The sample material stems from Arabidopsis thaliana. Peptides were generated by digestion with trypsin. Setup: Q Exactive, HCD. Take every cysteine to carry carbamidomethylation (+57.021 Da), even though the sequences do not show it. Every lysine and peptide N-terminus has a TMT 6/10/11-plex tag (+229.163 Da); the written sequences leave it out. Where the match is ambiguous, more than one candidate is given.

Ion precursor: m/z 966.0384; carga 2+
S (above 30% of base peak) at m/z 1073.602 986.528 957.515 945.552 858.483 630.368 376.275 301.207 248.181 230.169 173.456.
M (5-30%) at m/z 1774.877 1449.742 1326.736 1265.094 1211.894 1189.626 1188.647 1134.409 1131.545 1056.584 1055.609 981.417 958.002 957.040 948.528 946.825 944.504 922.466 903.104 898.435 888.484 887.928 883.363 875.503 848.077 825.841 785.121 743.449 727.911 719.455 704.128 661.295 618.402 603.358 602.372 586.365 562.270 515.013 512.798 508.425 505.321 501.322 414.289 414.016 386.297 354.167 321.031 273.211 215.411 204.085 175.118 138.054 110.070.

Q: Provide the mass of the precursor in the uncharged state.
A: The expression (m/z − 1.00728) × 2 evaluates to 1930.062 Da.

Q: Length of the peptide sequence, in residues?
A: 13 amino acid residues.

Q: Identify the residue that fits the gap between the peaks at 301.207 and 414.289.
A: The gap equals 113.082 and corresponds to leucine or isoleucine (L/I), which has a residue mass of 113.084.

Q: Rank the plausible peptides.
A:
- AISEIDQPETLEK (confidence 0.99)

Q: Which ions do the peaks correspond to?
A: 376.275 = y1, 505.321 = y2, 618.402 = y3, 719.455 = y4, 945.552 = y6, 1073.602 = y7, 1188.647 = y8, 301.207 = b1, 414.289 = b2, 501.322 = b3, 630.368 = b4, 743.449 = b5, 858.483 = b6, 986.528 = b7, 1055.609 = y7-18, 1056.584 = y7-17, 273.211 = a1, 386.297 = a2, 602.372 = a4, 957.040 = precursor-18^2, 957.515 = precursor-17^2, 230.169 = intact tag

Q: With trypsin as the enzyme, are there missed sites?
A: Zero missed sites.

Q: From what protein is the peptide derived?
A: Fatty alcohol:caffeoyl-CoA acyltransferase (FACT, Q9FFQ7), residues 113 to 125.

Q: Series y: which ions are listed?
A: y1, y2, y3, y4, y6, y7 and y8.